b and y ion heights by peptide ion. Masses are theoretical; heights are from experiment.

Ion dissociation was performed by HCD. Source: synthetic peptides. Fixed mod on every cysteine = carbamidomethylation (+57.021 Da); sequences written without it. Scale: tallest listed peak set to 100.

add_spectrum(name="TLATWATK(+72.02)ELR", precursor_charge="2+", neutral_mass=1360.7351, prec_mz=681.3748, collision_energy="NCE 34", x=[175.119,215.139,286.176,288.203,387.224,417.246,488.267,617.362,718.409,789.446,975.526,1076.573,1147.611], I=[25,80,23,18,8,7,2,15,54,100,81,66,100], annotation=["y1","b2","b3","y2","b4","y3","y7++","y4","y5","y6","y7","y8","y9"])

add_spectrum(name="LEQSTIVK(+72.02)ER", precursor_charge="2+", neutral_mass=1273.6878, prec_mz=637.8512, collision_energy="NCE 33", x=[175.119,243.134,304.162,371.193,458.225,504.278,603.346,716.430,817.478,904.510,1032.568], I=[100,49,14,15,9,35,63,52,42,82,62], annotation=["y1","b2","y2","b3","b4","y3","y4","y5","y6","y7","y8"])

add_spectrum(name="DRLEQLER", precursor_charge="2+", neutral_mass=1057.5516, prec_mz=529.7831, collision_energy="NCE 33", x=[175.119,272.135,304.162,321.664,385.219,417.246,472.270,514.262,545.304,642.321,674.347,755.405,787.431,884.447], I=[44,6,3,3,2,4,100,9,17,12,17,11,26,24], annotation=["y1","b2","y2","b5++","b3","y3","y7++","b4","y4","b5","y5","b6","y6","b7"])

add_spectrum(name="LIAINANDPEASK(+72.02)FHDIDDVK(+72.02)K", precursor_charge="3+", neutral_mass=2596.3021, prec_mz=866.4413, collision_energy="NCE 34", x=[147.113,227.175,298.213,347.229,395.221,446.297,561.324,676.351,738.372,773.891,789.435,838.412,847.431,886.939,904.462,944.452,1001.474,1036.992,1041.521,1094.014,1188.589,1388.706,1475.738,1546.775,1675.817,1772.870], I=[19,100,72,56,6,16,19,12,4,9,12,13,9,47,18,7,7,7,25,6,24,12,13,12,6,17], annotation=["y1","b2","b3","y2","y6++","y3","y4","y5","y11++","y12++","y6","y13++","b15++","y14++","y7","y15++","y16++","y17++","y8","y18++","y9","y10","y11","y12","y13","y14"])